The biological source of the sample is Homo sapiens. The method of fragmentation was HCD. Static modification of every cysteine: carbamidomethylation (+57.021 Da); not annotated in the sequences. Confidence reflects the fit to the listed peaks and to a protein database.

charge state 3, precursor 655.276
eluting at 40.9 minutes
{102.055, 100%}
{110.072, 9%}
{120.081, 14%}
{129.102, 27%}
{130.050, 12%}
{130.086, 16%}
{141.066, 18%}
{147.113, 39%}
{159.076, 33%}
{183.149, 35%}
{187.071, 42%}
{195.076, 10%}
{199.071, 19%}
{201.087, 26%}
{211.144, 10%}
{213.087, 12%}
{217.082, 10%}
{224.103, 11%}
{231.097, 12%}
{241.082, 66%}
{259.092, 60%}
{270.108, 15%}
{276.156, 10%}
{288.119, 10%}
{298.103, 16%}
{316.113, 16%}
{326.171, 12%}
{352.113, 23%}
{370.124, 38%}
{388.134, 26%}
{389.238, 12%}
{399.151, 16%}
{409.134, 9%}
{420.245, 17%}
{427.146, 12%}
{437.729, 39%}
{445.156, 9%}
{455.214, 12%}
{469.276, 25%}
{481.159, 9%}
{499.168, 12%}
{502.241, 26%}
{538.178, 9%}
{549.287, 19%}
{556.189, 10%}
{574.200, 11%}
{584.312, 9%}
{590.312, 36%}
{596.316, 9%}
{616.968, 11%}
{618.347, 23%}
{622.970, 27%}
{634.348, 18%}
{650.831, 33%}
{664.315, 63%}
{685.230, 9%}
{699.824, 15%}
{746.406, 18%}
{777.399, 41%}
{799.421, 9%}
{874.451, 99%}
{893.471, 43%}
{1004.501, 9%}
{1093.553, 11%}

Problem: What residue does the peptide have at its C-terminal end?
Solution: Lysine, i.e. K.

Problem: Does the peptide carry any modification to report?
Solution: None to report.

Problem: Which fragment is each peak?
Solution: 147.113: y1, 420.245: y4, 549.287: y5, 664.315: y6, 777.399: y7, 874.451: y8, 437.729: y8++, 187.071: b2, 316.113: b3, 445.156: b4, 574.200: b5, 129.102: y1-H2O, 130.086: y1-NH3, 298.103: b3-H2O, 427.146: b4-H2O, 556.189: b5-H2O, 685.230: b6-H2O, 159.076: a2, 288.119: a3, 326.171: int. PLD, 370.124: int. EEE-H2O, 388.134: int. EEE, 455.214: int. EPLD, 102.055: imm E

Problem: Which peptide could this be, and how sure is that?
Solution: GEEEEEEEEPLDESSVK (confident)

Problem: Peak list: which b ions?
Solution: b2, b3, b4 and b5.

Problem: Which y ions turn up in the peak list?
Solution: y1, y4, y5, y6, y7 and y8.